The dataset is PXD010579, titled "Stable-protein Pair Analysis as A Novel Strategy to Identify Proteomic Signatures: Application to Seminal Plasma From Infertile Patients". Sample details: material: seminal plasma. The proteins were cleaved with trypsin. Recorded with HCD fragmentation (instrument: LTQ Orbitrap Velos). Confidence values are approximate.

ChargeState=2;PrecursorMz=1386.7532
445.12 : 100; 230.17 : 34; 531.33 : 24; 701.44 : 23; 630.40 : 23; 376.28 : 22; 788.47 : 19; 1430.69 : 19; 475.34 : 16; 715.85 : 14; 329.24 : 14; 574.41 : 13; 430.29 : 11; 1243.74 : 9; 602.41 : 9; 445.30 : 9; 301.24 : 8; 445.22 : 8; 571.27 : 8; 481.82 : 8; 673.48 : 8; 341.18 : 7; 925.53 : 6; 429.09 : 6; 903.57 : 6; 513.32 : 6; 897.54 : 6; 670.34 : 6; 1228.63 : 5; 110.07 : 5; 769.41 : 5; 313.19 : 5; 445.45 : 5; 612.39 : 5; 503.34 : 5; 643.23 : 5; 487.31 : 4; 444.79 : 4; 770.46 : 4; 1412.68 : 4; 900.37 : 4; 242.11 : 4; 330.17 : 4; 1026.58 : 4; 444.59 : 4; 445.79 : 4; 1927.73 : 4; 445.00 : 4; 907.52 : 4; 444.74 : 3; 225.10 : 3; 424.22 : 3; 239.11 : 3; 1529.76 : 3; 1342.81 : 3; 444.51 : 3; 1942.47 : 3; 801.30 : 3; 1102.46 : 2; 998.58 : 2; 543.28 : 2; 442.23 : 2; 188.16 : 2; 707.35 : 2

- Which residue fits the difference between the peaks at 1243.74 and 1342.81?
  The gap is 99.07, which matches valine (V), residue mass 99.07.

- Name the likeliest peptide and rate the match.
  1) (tmt)-VTTVASHTSDSDVPSGVTEVVVK(tmt) (confidence 0.99)

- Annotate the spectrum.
  intact tag = 230.17, b3 = 531.33, b5 = 701.44, b4 = 630.40, y1 = 376.28, b6 = 788.47, b12 = 1430.69, y2 = 475.34, b12^2 = 715.85, b1 = 329.24, y3 = 574.41, b2 = 430.29, y10 = 1243.74, a4 = 602.41, a1 = 301.24, internal PSGVTE = 571.27, y4 = 673.48, internal VPSG = 341.18, b7 = 925.53, y6 = 903.57, b3-H2O = 513.32, a7 = 897.54, b10 = 1228.63, imm(H) = 110.07, b4-H2O = 612.39, a3 = 503.34, b6-H2O = 770.46, b12-H2O = 1412.68, internal PSG = 242.11, internal VTE = 330.17, b8 = 1026.58, b7-H2O = 907.52, internal SH = 225.10, internal HT = 239.11, b13 = 1529.76, y11 = 1342.81, a8 = 998.58, internal PSGVT = 442.23

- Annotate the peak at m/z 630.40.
  The ion observed at m/z 630.40 is b4. It represents the first 4 residues (VTTV), charge 1+.

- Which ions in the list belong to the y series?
  y1, y2, y3, y4, y6, y10 and y11.

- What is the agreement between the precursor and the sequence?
  The error is -1.4 ppm relative to the theoretical m/z of 1386.7552.

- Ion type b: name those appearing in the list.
  b1, b2, b3, b4, b5, b6, b7, b8, b10, b12 and b13.